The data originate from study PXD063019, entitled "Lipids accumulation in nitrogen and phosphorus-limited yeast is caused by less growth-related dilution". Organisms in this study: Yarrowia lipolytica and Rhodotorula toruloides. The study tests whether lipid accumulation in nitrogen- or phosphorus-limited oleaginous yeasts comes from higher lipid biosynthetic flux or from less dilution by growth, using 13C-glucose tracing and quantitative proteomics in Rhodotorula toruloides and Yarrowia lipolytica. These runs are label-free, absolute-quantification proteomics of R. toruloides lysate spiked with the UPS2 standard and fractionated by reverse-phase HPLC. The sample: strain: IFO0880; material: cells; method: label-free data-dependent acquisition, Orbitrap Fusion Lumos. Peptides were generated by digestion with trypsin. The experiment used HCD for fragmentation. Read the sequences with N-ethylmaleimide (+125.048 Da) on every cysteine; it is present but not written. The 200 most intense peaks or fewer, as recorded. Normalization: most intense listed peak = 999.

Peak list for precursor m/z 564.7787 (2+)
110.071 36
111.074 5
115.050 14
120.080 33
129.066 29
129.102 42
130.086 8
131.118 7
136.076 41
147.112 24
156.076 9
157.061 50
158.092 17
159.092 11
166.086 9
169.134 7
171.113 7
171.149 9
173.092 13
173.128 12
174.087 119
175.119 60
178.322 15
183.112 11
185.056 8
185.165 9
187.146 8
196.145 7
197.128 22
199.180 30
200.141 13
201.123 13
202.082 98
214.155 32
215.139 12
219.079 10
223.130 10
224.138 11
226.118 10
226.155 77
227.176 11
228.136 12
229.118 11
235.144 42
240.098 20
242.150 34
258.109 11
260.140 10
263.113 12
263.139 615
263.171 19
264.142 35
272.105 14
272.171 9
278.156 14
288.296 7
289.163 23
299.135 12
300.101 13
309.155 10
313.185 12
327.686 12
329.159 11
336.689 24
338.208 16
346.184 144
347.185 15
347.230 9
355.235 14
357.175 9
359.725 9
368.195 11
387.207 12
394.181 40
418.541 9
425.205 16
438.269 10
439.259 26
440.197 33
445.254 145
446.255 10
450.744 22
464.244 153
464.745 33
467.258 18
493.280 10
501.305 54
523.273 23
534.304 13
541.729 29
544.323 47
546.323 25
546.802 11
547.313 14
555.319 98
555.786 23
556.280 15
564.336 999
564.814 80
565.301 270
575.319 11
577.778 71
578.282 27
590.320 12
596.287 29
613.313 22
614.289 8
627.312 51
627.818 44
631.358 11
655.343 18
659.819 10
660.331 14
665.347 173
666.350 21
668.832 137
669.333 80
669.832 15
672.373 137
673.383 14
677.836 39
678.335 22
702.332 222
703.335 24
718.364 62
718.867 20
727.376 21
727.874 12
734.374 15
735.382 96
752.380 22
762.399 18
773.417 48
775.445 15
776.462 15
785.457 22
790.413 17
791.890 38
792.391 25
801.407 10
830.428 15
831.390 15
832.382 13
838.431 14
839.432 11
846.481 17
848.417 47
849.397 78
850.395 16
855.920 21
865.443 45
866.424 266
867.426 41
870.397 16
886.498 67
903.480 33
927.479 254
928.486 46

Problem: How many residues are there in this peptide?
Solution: 10 residues.

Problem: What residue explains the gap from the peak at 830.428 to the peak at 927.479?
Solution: Gap: 97.051 | Match: proline (P) | Residue mass: 97.053

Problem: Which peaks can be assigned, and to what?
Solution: 120.080: immonium F; 166.086: y(1); 174.087: a(2); 185.056: b(2)-NH3; 202.082: b(2); 226.155: int. PK; 263.139: y(2); 264.142: y(2) isotope; 299.135: b(3); 309.155: int. PPN; 368.195: b(7)++; 394.181: y(3); 425.205: b(8)-NH3++; 440.197: int. PPNM; 464.244: y(8)++; 464.745: y(8)++ isotope; 534.304: int. PKPPN; 665.347: int. PKPPNM; 666.350: int. PKPPNM isotope; 702.332: y(6); 703.335: y(6) isotope; 735.382: b(7); 830.428: y(7); 838.431: a(8); 839.432: a(8) isotope; 848.417: b(8)-H2O; 849.397: b(8)-NH3; 850.395: b(8)-NH3 isotope; 866.424: b(8); 867.426: b(8) isotope; 927.479: y(8); 928.486: y(8) isotope

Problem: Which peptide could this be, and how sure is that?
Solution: NSPKPPNMPF [0.98]